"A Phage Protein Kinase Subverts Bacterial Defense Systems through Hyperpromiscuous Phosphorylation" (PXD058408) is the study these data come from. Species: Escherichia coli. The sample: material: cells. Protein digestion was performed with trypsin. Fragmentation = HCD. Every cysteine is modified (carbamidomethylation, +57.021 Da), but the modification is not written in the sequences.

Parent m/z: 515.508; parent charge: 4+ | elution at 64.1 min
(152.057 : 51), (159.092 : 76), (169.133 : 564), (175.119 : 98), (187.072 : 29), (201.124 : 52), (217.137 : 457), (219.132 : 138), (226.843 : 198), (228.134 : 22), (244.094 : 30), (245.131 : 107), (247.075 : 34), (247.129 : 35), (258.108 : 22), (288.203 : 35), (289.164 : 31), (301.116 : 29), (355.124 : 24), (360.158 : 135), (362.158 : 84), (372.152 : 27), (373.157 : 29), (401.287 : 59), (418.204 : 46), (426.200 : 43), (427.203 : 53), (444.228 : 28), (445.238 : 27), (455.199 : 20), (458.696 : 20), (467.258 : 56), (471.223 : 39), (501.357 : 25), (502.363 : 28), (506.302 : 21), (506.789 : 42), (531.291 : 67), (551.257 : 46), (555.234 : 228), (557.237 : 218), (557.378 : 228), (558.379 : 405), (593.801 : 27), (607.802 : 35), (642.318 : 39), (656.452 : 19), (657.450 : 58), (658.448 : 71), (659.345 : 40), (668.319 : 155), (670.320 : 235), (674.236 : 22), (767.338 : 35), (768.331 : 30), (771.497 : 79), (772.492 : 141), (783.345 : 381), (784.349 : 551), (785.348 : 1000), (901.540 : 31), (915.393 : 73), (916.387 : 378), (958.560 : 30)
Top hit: VQEQLDHHNLWQLENR
Confidence: 90%
Alternative assignments: none
Modified residues: none
Bonds covered: 8 of 15
Species: Escherichia coli
Measured neutral mass: 2058.003 Da
Interpreted peaks: immonium W at 159.092 | y1 at 175.119 | b2 at 228.134 | y2 at 289.164 | y3 at 418.204 | y4 at 531.291 | b9²⁺ at 551.257 | b10²⁺ at 607.802 | y5-NH3 at 642.318 | y5 at 659.345
Likely also present: AGENVGVLLR [z=2] - b3 at 258.108 | y2 at 288.203 | b4 at 372.152 | y3 at 401.287 | b5 at 471.223 | y5 at 557.378